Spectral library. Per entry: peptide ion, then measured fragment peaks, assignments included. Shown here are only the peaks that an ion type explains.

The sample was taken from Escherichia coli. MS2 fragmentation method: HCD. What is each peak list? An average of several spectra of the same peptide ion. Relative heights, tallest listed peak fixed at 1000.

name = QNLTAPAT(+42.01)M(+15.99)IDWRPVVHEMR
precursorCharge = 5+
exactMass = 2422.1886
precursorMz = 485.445
175.1189  171 = y1
225.0982  185 = b2-H2O
226.0818  136 = b2-NH3
243.1090  106 = b2
286.6336  165 = y4²⁺
306.1590  404 = y2
338.1821  115 = b3-H2O
356.1915  67 = b3
403.8813  959 = y9³⁺
435.2014  228 = y3
439.2287  141 = b4-H2O
440.2134  80 = b4-NH3
497.2225  130 = VHEM internal
510.2659  208 = b5-H2O
539.3098  70 = WRPV internal
572.2585  166 = y4
605.3183  1000 = y9²⁺
662.8317  138 = y10²⁺
719.3735  290 = y11²⁺
867.4496  162 = y7
$$$$
Posterior probability: 0.99

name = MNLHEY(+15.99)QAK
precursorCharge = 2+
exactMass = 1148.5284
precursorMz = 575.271
84.0449  87 = E-H2O immonium
84.0812  952 = K-NH3 immonium
86.0969  630 = L/I immonium
101.0711  115 = Q immonium
101.1073  58 = K immonium
104.0530  504 = M immonium
110.0714  313 = H immonium
129.1021  1000 = y1-H2O
130.0860  385 = y1-NH3
147.1125  595 = y1
200.1385  185 = y2-H2O
218.1495  207 = y2
229.0638  97 = b2-NH3
246.0901  614 = b2
329.1821  110 = y3-NH3
346.2058  55 = y3
359.1755  54 = b3
396.1891  145 = y6²⁺
496.2329  72 = b4
509.7500  53 = y8²⁺
525.2640  172 = y4
625.2742  93 = b5
636.2936  57 = y5-H2O
654.3062  280 = y5
791.3654  292 = y6
$$$$
Posterior probability: 0.99

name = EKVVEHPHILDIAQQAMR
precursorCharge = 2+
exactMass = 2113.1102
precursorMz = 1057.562
175.1188  248 = y1
240.1337  186 = b2-H2O
339.2036  141 = b3-H2O
694.3861  230 = a6
722.3815  653 = b6
756.3960  129 = y13-H2O²⁺
817.4333  295 = y7
879.4549  134 = y15²⁺
928.9919  106 = y16²⁺
1045.5521  151 = y9
1048.5570  528 = p-H2O²⁺
1158.6224  113 = y10
1164.6260  155 = b10-H2O
1295.6790  134 = y11
1392.7394  1000 = y12
1529.8054  136 = y13
1530.8036  140 = y13 iso1
$$$$
Posterior probability: 0.99

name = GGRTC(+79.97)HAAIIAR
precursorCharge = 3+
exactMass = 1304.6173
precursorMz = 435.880
110.0718  316 = H immonium
112.0875  27 = R-NH3 immonium
158.0928  63 = y1-NH3
175.1194  300 = y1
229.1299  114 = y2-NH3
246.1563  99 = y2
256.1659  69 = AAI internal
271.1518  24 = b3
342.2139  78 = y3-NH3
354.1884  80 = b4-H2O
359.2403  314 = y3
376.2323  65 = y7²⁺
472.3245  475 = y4
543.3615  1000 = y5
614.3985  654 = y6
751.4560  24 = y7
$$$$
Posterior probability: 0.99

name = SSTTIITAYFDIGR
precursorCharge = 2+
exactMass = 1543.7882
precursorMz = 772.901
120.0809  1000 = F immonium
136.0754  408 = Y immonium
175.0704  122 = b2
175.1192  267 = y1
232.1389  90 = y2
345.2246  404 = y3
346.2233  105 = y3 iso1
359.1553  365 = b4-H2O
472.2387  183 = b5-H2O
607.3153  98 = y5
770.3779  167 = y6
841.4178  236 = y7
842.4083  105 = y7 iso1
942.4655  424 = y8
1055.5510  502 = y9
1168.6302  208 = y10
$$$$
Posterior probability: 0.99